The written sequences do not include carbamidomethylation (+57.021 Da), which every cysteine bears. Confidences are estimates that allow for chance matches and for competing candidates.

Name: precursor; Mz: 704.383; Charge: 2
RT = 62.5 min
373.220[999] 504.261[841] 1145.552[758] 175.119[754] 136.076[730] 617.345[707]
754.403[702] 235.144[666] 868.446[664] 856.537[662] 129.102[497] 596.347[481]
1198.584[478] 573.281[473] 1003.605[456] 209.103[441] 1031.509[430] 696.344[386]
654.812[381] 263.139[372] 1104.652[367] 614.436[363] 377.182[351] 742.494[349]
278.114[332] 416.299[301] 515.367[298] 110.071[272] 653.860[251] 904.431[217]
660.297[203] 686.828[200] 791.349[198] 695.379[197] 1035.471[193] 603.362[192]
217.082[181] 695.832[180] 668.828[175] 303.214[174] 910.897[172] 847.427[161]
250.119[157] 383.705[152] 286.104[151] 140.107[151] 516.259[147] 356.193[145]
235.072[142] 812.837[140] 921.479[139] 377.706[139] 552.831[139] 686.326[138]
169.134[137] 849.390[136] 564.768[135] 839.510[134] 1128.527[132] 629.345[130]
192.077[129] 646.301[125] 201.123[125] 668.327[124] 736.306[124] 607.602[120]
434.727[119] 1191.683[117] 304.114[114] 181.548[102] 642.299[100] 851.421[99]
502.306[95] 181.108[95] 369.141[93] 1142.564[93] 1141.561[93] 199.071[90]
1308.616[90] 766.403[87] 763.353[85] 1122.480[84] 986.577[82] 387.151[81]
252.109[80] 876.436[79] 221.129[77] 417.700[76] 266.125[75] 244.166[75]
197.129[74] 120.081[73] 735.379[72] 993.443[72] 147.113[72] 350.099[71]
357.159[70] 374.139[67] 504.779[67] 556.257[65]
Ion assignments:
120.081  immonium F
175.119  y1
199.071  b2-H2O
217.082  b2
286.104  b3-H2O
303.214  y2
304.114  b3
387.151  b4-H2O
416.299  y3
502.306  y8 2+
515.367  y4
552.831  y9 2+
596.347  y10 2+
614.436  y5
653.860  y11 2+
695.379  p-H2O 2+
742.494  y6
839.510  y7-NH3
856.537  y7
986.577  y8-NH3
1003.605  y8
1104.652  y9
1191.683  y10
Putative peptide: TN[Deamidated]STFNQVVLKR (confidence 99%)
Modifications: deamidation on N2 | Bonds covered: 11 of 11 | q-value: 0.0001 | Protein match: Large ribosomal subunit protein eL18 (RPL18, Q07020) | Neutral mass: 1406.751 Da | Order taken from the database: none

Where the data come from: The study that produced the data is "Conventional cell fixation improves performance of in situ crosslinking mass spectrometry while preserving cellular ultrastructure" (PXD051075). Organisms in this study: Escherichia coli and Homo sapiens. Recorded for this sample: strain: A549; material: cells; treatment: 4% formaldehyde fixation; dose: 1 mM labeling reagent; time: 30 min labeling; medium: Ham's F-12K with 10% FBS. Digest: trypsin. Acquired on Orbitrap Eclipse with HCD.